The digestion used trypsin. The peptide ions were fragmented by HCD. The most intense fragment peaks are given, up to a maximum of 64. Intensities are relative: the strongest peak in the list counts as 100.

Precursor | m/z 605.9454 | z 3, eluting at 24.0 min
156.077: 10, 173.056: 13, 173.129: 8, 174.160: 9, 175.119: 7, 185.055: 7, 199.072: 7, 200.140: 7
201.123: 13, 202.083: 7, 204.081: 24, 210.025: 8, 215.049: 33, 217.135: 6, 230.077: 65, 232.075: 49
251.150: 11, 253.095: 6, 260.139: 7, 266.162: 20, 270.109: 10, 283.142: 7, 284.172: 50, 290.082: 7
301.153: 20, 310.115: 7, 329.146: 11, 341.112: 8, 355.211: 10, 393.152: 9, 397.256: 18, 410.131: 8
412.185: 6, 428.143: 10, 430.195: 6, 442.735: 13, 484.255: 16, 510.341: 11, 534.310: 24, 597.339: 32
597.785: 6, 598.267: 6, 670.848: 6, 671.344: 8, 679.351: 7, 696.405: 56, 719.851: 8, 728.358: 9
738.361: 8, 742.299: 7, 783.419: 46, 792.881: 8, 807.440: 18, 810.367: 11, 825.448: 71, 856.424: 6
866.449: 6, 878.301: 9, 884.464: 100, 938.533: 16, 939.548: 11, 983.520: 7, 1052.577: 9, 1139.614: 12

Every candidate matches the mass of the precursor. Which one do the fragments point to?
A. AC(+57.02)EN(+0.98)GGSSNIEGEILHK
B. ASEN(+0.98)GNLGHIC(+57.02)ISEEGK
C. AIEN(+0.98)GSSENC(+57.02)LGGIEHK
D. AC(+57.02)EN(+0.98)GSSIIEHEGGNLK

Choose A, AC(+57.02)EN(+0.98)GGSSNIEGEILHK.

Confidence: strong, 95%
Marked peaks:
202.083 → int(GGS)
204.081 → a2
230.077 → int(N(+0.98)GG)
232.075 → b2
266.162 → y2-H2O
284.172 → y2
397.256 → y3
510.341 → y4
670.848 → y13^2+
671.344 → y13^2+ 13C
696.405 → y6
719.851 → y14-NH3^2+
728.358 → y14^2+
792.881 → y15^2+
807.440 → y7-H2O
825.448 → y7
878.301 → b9
938.533 → y8
1052.577 → y9
1139.614 → y10